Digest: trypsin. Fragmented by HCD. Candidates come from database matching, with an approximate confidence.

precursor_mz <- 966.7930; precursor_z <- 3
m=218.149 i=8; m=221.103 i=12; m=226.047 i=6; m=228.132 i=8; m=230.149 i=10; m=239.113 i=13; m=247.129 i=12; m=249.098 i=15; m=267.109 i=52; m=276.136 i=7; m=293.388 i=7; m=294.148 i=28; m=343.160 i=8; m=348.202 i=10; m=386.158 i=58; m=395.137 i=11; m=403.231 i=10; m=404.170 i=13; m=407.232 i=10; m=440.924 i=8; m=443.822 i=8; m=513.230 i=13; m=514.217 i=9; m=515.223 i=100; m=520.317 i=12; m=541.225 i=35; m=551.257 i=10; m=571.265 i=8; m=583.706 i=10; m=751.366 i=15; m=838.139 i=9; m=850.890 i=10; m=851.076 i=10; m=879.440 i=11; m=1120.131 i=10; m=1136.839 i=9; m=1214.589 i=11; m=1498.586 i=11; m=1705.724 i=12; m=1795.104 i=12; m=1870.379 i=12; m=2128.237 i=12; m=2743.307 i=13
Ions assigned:
y2 +M[Oxidation]K	294.148
y3 +L	407.232
y4 +L	520.317
b2 +HE	267.109
b3 +H	404.170
b4 +H	541.225
b6 +PL	751.366
y2-CH4SO	230.149
y2-H2O	276.136
y23-H2O	2743.307
b2-H2O	249.098
b3-H2O	386.158
a2	239.113
a4	513.230
int. VQD	343.160
int. HPL	348.202
Assignment: HEHHPLHGQVMDEQTM[Oxidation]VQDILLM[Oxidation]K
Confidence in the match: 60%
Lower-ranked matches: HEHHPLHGQVM[Oxidation]DEQTMVQDILLM[Oxidation]K - 25%
Observed mass: 2897.357 Da